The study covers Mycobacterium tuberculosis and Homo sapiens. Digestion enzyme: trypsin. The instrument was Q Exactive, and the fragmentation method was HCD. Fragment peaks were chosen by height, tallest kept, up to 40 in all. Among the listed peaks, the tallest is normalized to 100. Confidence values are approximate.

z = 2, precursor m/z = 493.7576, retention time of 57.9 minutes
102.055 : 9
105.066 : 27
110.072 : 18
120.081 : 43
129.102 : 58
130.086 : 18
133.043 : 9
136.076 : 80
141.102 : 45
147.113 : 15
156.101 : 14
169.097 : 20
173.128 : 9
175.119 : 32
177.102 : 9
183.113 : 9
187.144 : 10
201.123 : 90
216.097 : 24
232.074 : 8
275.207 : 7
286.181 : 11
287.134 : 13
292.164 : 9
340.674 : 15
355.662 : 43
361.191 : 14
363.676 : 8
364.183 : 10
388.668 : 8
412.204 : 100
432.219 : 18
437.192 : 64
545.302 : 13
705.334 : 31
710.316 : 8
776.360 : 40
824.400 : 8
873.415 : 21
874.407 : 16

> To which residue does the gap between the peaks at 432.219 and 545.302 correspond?
Gap of 113.083 observed, consistent with residue mass 113.084 for leucine or isoleucine (L/I).

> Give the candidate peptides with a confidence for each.
1) IPAC[+57.0215]IAGER: firm, 99%

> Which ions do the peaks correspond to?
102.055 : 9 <immonium E>
105.066 : 27 <unassigned>
110.072 : 18 <unassigned>
120.081 : 43 <unassigned>
129.102 : 58 <unassigned>
130.086 : 18 <unassigned>
133.043 : 9 <immonium C(cam)>
136.076 : 80 <unassigned>
141.102 : 45 <unassigned>
147.113 : 15 <unassigned>
156.101 : 14 <unassigned>
169.097 : 20 <unassigned>
173.128 : 9 <unassigned>
175.119 : 32 <y1>
177.102 : 9 <unassigned>
183.113 : 9 <unassigned>
187.144 : 10 <unassigned>
201.123 : 90 <unassigned>
216.097 : 24 <unassigned>
232.074 : 8 <unassigned>
275.207 : 7 <unassigned>
286.181 : 11 <unassigned>
287.134 : 13 <y2-NH3>
292.164 : 9 <unassigned>
340.674 : 15 <unassigned>
355.662 : 43 <unassigned>
361.191 : 14 <unassigned>
363.676 : 8 <unassigned>
364.183 : 10 <unassigned>
388.668 : 8 <unassigned>
412.204 : 100 <unassigned>
432.219 : 18 <y4>
437.192 : 64 <unassigned>
545.302 : 13 <y5>
705.334 : 31 <y6>
710.316 : 8 <unassigned>
776.360 : 40 <y7>
824.400 : 8 <unassigned>
873.415 : 21 <y8>
874.407 : 16 <unassigned>

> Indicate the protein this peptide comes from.
Neutrophil defensin 3 (DEFA3, P59666, Homo sapiens), residues 70 to 78 (not unique: other genes encoding it, 1).

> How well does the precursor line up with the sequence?
The error is -0.9 ppm, given a calculated m/z of 493.7580.

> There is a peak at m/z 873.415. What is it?
The peak at m/z 873.415 is assigned to y8, which represents the last 8 residues (PACIAGER), charge 1+.

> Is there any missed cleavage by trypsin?
None.